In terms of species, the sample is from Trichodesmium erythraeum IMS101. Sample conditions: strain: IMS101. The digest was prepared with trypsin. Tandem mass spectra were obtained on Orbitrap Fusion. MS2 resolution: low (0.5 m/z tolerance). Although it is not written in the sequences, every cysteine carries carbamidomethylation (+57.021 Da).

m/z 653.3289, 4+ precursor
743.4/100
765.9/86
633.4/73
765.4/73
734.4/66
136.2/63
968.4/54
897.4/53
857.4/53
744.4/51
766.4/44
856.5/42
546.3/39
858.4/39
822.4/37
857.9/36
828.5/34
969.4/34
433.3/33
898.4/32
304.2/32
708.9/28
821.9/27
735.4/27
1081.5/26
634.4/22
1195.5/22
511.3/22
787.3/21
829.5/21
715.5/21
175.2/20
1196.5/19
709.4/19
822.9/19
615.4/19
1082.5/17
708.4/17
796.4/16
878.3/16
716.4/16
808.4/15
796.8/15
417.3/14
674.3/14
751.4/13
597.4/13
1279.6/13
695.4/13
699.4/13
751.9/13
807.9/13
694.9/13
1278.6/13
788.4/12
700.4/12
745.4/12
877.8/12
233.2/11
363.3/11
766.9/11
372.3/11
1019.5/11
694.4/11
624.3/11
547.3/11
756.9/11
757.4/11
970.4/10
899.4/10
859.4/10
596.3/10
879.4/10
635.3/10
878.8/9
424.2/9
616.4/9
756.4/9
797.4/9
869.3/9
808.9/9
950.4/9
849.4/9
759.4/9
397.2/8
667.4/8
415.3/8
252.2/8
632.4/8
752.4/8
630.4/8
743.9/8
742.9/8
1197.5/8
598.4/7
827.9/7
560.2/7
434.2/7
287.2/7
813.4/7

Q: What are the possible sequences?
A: IFRPTQIYSGDHNIAYTSLEER
Probability correct: 0.99

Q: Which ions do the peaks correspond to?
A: 136.2 (Imm-Y) | 175.2 (y1) | 233.2 (a2) | 287.2 (y2-NH3) | 304.2 (y2) | 372.3 (b6(2+)) | 415.3 (y3-H2O) | 417.3 (b3) | 433.3 (y3) | 434.2 (y3 M+1) | 546.3 (y4) | 547.3 (y4 M+1) | 597.4 (b5-H2O) | 615.4 (b5) | 616.4 (b5 M+1) | 633.4 (y5) | 634.4 (y5 M+1) | 708.4 (b12(2+)) | 715.5 (a6 or y12-H2O(2+)) | 734.4 (y6) | 735.4 (y6 M+1) | 743.4 (b6) | 743.9 (y13-H2O(2+)) | 756.4 (b13-H2O(2+)) | 765.9 (b13(2+)) | 796.4 (y14(2+)) | 822.4 (b14(2+)) | 856.5 (b7) | 857.4 (b15(2+)) | 897.4 (y7) | 898.4 (y7 M+1) | 968.4 (y8) | 969.4 (y8 M+1) | 1019.5 (b8) | 1081.5 (y9) | 1082.5 (y9 M+1) | 1195.5 (y10) | 1196.5 (y10 M+1) | 1278.6 (b11)

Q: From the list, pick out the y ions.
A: y1, y2, y3, y4, y5, y6, y7, y8, y9, y10 and y14.

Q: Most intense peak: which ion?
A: The peak at m/z 743.4 is b6: the first 6 residues (IFRPTQ), charge 1+.

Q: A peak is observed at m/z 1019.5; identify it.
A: mz=1019.5; ion=b8; description=the first 8 residues (IFRPTQIY), charge 1+

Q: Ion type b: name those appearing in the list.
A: b3, b5, b6, b7, b8, b11, b12, b13, b14 and b15.